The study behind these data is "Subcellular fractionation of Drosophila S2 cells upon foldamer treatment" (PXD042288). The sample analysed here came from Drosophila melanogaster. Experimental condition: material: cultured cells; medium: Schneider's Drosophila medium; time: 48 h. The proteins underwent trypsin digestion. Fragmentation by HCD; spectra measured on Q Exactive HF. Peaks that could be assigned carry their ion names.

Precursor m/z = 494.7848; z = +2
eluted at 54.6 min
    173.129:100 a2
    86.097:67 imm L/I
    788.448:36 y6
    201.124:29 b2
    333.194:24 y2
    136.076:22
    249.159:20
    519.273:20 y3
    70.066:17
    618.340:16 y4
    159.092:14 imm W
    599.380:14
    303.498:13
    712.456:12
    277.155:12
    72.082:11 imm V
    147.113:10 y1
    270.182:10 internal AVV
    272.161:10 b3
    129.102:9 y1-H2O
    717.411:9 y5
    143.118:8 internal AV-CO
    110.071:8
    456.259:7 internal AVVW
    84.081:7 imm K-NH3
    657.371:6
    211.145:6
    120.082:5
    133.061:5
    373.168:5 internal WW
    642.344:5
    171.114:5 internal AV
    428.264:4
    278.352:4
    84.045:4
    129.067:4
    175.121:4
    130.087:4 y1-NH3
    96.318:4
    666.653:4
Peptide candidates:
1) SIAVVWWK (very strong, 99%)
Elemental formula: C50H73N11O10
Calculated mass: 987.5542 Da
Matched intensity: 70%
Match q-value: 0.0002
Protein's organism: Drosophila melanogaster
Observed mass: 987.555 Da